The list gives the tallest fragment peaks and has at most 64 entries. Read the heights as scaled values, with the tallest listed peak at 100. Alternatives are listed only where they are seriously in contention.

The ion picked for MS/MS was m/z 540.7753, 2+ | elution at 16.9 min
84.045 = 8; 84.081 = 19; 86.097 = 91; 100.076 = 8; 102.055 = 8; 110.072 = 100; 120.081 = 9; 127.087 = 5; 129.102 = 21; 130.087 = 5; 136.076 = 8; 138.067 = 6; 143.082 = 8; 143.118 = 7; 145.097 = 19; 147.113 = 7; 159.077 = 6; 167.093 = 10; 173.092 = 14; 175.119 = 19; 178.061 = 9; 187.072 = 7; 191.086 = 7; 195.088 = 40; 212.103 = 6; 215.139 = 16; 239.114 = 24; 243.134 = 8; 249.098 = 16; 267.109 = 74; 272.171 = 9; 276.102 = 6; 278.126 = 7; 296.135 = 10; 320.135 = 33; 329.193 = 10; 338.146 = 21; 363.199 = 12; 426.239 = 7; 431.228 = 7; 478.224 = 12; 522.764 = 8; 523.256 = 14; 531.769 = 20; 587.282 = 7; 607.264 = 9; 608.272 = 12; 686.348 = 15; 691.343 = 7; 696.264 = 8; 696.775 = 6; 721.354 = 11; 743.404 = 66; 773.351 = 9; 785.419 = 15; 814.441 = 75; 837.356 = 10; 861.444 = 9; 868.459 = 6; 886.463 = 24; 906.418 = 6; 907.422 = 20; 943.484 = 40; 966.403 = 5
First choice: HEAPGIEATR
Match confidence: 90%
Precursor error: +0.1 ppm; Intensity explained: 60%; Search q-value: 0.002; Measured neutral mass: 1079.536 Da; Residues the ladder does not order: P4-T9
Assigned peaks: y1 = 175.12, y7 = 743.40, y8 = 814.44, y9 = 943.48, b2 = 267.11, b3 = 338.15, y3-H2O = 329.19, y7-H2O^2 = 363.20, b2-H2O = 249.10, b3-H2O = 320.14, a2 = 239.11, prec-H2O^2 = 531.77, internal-AT-CO = 145.10, internal-AT = 173.09, internal-IE-CO = 215.14, internal-IE = 243.13, immonium E-H2O = 84.05, immonium L/I = 86.10, immonium E = 102.06, immonium H = 110.07

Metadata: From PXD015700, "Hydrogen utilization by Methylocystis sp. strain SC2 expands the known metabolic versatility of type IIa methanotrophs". Sampled organism(s): Methylocystis hydrogenophila. Enzyme used for proteolysis: trypsin. Which instrument? Q Exactive.